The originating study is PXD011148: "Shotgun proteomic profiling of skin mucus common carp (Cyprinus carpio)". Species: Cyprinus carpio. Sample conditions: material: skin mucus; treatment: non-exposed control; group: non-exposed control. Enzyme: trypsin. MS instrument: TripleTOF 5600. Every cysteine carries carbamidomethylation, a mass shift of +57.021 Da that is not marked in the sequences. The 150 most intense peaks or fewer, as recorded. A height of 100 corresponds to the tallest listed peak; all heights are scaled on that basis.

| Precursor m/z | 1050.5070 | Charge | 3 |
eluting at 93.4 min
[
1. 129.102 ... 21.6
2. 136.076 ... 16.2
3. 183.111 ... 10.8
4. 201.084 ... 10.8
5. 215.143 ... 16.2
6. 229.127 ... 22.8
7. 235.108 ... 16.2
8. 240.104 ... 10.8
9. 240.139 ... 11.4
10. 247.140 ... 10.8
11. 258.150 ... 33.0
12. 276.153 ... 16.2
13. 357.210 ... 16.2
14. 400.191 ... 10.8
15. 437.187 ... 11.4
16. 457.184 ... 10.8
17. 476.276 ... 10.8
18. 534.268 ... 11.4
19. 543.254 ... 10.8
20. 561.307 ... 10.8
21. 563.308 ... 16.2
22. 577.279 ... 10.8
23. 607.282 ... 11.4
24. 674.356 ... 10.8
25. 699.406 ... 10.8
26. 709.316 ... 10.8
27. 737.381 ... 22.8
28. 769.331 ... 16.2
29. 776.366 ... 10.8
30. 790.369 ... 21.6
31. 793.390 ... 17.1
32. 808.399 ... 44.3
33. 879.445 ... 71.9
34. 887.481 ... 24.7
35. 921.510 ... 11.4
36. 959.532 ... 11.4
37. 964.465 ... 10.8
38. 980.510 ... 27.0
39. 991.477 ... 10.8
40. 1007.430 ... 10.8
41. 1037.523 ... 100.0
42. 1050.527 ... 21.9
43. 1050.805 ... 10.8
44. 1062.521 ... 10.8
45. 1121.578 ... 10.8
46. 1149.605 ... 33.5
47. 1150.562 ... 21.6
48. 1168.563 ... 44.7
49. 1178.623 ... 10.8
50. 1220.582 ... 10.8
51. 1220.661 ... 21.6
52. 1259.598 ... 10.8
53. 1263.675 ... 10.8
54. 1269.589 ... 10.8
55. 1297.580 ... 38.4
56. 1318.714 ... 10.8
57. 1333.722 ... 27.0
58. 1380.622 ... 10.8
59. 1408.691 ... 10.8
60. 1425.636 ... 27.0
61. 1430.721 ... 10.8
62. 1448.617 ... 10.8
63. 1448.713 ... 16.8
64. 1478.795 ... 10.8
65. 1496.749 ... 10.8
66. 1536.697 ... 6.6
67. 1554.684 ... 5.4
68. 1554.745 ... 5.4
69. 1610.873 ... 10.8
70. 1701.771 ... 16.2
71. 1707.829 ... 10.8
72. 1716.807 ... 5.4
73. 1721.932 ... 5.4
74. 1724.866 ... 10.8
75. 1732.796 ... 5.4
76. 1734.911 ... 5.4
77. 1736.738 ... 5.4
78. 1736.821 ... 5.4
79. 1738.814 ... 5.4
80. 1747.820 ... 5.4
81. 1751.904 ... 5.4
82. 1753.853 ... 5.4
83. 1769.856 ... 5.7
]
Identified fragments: y(2) +EK = 276.15; y(4) +SL = 476.28; y(5) +S = 563.31; y(7) +SS = 737.38; y(8) +A = 808.40; y(9) +A = 879.45; y(10) +T = 980.51; y(11) +G = 1037.52; y(12) +M = 1168.56; y(13) +E = 1297.58; y(14) +Q = 1425.64; y(15) +E = 1554.68; y(16) +F = 1701.77; b(3) +DIK = 357.21; b(7) = 887.48; b(9) +YV = 1149.61; b(10) +A = 1220.66; b(11) +L = 1333.72; b(14) +DFE = 1724.87; b(16)^2+ +QE = 991.48; y(1)-H2O = 129.10; y(2)-H2O = 258.15; y(12)-H2O = 1150.56; y(15)-H2O = 1536.70; y(15)-NH3^2+ = 769.33; y(23)-H2O^2+ = 1259.60; b(12)-H2O = 1430.72; b(14)-NH3 = 1707.83; int(LCY) = 437.19; imm. Y = 136.08
ID: DIKEKLCYVALDFEQEMGTAASSSSLEK (prob. 99%)
Modifications: only the fixed ones
Chemical formula: C135H217N33O49S2
Monoisotopic mass: 3148.4944 Da
Error: +1.5 ppm
Bonds covered: 18 of 27
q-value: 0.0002
Neutral mass: 3148.499 Da